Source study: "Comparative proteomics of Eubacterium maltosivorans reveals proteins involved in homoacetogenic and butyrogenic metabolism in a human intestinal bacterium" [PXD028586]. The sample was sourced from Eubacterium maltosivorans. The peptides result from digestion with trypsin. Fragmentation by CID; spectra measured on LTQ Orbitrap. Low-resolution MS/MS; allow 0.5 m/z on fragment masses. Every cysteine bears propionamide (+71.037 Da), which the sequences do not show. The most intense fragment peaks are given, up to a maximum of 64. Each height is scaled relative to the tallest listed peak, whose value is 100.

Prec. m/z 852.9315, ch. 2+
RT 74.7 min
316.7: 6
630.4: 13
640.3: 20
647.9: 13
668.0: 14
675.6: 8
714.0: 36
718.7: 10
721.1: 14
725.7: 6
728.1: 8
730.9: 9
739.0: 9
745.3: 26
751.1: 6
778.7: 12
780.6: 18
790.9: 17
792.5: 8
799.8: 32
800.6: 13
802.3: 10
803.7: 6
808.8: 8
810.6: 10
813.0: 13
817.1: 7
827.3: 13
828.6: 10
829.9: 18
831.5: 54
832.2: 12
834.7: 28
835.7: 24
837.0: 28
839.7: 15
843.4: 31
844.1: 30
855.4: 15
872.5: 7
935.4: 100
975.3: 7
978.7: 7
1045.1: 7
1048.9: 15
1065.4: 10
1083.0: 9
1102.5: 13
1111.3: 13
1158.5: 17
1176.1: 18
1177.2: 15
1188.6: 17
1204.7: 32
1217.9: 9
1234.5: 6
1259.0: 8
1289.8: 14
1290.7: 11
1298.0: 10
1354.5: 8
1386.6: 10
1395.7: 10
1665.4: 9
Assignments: 640.3 b6-NH3; 844.1 parent-H2O++; 935.4 y9; 978.7 b9-H2O; 1289.8 y12; 1290.7 y12 13C
Ranking:
1) GQMVIQLPEDSTTASK - 90%
Formula: C71H121N19O27S; Calculated monoisotopic mass: 1703.8400 Da; Bonds covered: 2 of 15; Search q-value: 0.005; Precursor neutral mass: 1703.848 Da